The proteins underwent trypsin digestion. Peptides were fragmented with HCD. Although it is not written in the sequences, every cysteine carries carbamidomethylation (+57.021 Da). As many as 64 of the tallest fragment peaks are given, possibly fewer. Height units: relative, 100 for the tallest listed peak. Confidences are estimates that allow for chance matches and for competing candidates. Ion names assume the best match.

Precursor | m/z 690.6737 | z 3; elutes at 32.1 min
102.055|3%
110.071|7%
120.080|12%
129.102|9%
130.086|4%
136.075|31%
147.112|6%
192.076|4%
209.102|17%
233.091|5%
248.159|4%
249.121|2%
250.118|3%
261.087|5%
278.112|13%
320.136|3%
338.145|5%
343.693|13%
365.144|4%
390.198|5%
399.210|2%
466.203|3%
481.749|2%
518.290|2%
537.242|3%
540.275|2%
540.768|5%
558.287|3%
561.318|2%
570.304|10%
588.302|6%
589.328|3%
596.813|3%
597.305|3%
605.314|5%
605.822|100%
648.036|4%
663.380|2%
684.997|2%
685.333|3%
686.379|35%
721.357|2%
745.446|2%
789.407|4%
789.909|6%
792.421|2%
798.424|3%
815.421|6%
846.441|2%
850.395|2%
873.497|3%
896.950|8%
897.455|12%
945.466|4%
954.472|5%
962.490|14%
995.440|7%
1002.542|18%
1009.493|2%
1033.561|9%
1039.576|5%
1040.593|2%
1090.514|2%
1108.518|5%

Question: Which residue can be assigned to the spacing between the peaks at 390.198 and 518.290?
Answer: Here the gap is 128.092, a match for lysine (K) with its residue mass of 128.095.

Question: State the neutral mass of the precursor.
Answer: Multiplying (m/z − 1.00728) by 3 gives a neutral mass of 2068.999 Da.

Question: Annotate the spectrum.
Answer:
- y1 +K, 147.112
- y4 +GGE, 390.198
- y5 +K, 518.290
- y6 +A, 589.328
- y7 +P, 686.379
- y7(2+), 343.693
- y8 +E, 815.421
- y9 +F, 962.490
- y9(2+), 481.749
- y15(2+), 789.407
- y17(2+) +SQ, 896.950
- b2 +YN, 278.112
- b3 +S, 365.144
- b9, 995.440
- b10 +I, 1108.518
- y1-18, 129.102
- y1-17, 130.086
- y8-18(2+), 399.210
- y9-17, 945.466
- b2-17, 261.087
- b10-18, 1090.514
- a2, 250.118
- prec-17(3+), 684.997
- internal PAKGGE, 540.275
- immonium E, 102.055
- immonium F, 120.080
- immonium Y, 136.075
- prec-17(3+)+i, 685.333
- y15(2+)+i, 789.909
- y17(2+)+i, 897.455

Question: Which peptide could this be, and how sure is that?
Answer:
1) YNSQTAKDSIFEPAKGGEK (99%)

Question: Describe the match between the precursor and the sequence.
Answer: The mass error is -3.5 ppm, as the calculated m/z is 690.6761.

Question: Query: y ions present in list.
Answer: y1, y4, y5, y6, y7, y8, y9, y15 and y17.

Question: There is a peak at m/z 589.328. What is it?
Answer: The signal at m/z 589.328 corresponds to y6, namely the last 6 residues (AKGGEK), charge 1+.